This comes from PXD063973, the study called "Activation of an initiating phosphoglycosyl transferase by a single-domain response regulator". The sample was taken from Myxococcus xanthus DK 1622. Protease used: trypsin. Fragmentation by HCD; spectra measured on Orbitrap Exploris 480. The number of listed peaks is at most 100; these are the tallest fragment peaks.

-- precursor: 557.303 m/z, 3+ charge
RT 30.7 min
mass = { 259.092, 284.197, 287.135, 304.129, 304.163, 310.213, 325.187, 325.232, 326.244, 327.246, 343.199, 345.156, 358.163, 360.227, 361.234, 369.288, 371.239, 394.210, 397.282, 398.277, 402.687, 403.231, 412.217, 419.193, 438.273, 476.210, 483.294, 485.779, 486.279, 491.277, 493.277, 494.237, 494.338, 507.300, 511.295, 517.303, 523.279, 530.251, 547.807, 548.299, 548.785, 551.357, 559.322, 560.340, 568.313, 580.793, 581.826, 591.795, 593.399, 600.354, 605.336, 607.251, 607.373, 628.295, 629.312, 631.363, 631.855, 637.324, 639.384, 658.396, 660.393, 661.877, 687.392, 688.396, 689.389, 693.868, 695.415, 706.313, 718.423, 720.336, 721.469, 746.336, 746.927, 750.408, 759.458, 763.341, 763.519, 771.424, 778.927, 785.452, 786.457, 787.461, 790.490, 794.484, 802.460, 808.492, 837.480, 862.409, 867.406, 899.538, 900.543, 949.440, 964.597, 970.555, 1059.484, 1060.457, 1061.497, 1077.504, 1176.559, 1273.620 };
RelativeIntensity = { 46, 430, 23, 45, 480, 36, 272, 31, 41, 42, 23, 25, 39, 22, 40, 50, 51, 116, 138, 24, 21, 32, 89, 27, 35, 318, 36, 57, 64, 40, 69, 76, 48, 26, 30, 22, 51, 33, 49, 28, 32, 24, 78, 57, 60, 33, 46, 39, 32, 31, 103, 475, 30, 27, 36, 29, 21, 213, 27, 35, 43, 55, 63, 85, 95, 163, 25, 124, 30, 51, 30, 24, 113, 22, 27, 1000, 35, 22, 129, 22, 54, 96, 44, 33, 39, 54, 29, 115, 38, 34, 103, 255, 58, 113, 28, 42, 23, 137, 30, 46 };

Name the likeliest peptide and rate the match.
AVLLPVQSVGVMGDER (prob. 99%)

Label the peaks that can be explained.
m/z 284.197: b3
m/z 287.135: y2-NH3
m/z 304.129: y5++
m/z 304.163: y2
m/z 310.213: int(LPV)
m/z 325.187: int(PVQ)
m/z 326.244: int(VLL)
m/z 343.199: int(SVGV)
m/z 345.156: y6-NH3++
m/z 369.288: a4
m/z 397.282: b4
m/z 412.217: int(PVQS)
m/z 419.193: y3
m/z 438.273: int(LPVQ)
m/z 476.210: y4
m/z 494.338: b5
m/z 530.251: y10-H2O++
m/z 568.313: int(PVQSVG)
m/z 593.399: b6
m/z 607.251: y5
m/z 637.324: y12++
m/z 693.868: y13++
m/z 706.313: y6
m/z 721.469: b7
m/z 750.408: y14++
m/z 763.341: y7
m/z 790.490: b8-H2O
m/z 808.492: b8
m/z 862.409: y8
m/z 949.440: y9
m/z 964.597: b10
m/z 1059.484: y10-H2O
m/z 1060.457: y10-NH3
m/z 1077.504: y10
m/z 1176.559: y11
m/z 1273.620: y12

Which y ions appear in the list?
y2, y3, y4, y5, y6, y7, y8, y9, y10, y11, y12, y13 and y14.

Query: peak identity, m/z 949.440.
m/z 949.440 corresponds to y9, i.e. the last 9 residues (SVGVMGDER), charge 1+.

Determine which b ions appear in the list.
b3, b4, b5, b6, b7, b8 and b10.

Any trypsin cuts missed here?
Zero missed sites.